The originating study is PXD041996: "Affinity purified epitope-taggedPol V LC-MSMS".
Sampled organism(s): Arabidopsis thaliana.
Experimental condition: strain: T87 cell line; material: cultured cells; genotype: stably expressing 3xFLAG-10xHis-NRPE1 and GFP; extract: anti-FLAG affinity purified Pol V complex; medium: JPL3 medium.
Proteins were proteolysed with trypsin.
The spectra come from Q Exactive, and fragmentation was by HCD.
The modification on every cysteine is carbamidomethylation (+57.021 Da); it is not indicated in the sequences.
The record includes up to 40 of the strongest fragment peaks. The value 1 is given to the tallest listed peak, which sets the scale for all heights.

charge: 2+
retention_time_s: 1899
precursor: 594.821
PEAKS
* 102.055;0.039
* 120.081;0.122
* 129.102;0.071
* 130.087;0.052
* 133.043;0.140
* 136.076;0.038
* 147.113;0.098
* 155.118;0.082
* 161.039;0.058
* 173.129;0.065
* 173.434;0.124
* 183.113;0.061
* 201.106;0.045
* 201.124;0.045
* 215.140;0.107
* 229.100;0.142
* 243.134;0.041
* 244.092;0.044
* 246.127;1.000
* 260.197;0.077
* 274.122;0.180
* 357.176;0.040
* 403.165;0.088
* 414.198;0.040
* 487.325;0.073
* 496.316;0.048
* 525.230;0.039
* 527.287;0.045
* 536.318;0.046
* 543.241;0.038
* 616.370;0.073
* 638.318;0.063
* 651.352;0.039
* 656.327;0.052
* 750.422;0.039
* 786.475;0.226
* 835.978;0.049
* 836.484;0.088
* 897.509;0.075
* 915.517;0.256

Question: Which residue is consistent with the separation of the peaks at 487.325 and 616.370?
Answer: Here the gap is 129.045, a match for glutamate (E) with its residue mass of 129.043.

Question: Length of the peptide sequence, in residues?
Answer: 10 amino acid residues.

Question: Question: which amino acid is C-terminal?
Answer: Lysine, i.e. K.

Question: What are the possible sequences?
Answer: CLEGLENILK
Estimated probability: 0.99

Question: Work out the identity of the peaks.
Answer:
147.113 → y1 +K
260.197 → y2 +L
487.325 → y4 +NI
616.370 → y5 +E
786.475 → y7 +GL
915.517 → y8 +E
274.122 → b2 +CL
403.165 → b3 +E
129.102 → y1-H2O
130.087 → y1-NH3
897.509 → y8-H2O
133.043 → a1
246.127 → a2
215.140 → internal LE-CO
243.134 → internal LE
244.092 → internal EN
357.176 → internal LEN
414.198 → internal GLEN
102.055 → immonium E